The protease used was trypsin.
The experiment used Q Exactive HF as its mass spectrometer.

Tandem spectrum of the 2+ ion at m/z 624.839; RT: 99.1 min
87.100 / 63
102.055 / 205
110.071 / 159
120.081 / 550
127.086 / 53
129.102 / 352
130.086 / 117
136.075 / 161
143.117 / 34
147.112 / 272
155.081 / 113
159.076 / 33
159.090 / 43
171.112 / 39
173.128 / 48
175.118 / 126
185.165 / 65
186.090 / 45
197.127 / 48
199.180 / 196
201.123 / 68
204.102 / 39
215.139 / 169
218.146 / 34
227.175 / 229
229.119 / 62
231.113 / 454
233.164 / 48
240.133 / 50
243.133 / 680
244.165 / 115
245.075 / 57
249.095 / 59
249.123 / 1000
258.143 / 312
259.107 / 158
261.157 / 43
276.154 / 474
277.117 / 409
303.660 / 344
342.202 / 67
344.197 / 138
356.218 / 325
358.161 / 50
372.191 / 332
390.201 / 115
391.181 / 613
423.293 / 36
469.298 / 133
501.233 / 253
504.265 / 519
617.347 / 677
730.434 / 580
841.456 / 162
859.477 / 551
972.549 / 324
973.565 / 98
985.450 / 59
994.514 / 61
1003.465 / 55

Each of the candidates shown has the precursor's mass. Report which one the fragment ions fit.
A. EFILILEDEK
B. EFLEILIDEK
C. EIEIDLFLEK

Pick B, EFLEILIDEK. Compare the matched b and y ions: 7 for A, 10 for B and 3 for C.

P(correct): 99%
Peak annotations: 102.055 a1; 120.081 immonium F; 129.102 y1-H2O; 130.086 y1-NH3; 147.112 y1; 199.180 int(IL-CO); 201.123 int(ID-CO); 215.139 int(LE-CO); 227.175 int(IL); 229.119 int(ID); 233.164 int(FL-CO); 243.133 int(LE); 245.075 int(DE); 249.123 a2; 258.143 y2-H2O; 259.107 b2-H2O; 261.157 int(FL); 276.154 y2; 277.117 b2; 342.202 int(LID); 356.218 int(LEI); 358.161 int(IDE); 372.191 b3-H2O; 390.201 b3; 391.181 y3; 469.298 int(LEIL); 501.233 b4-H2O; 504.265 y4; 617.347 y5; 730.434 y6; 841.456 y7-H2O; 859.477 y7; 972.549 y8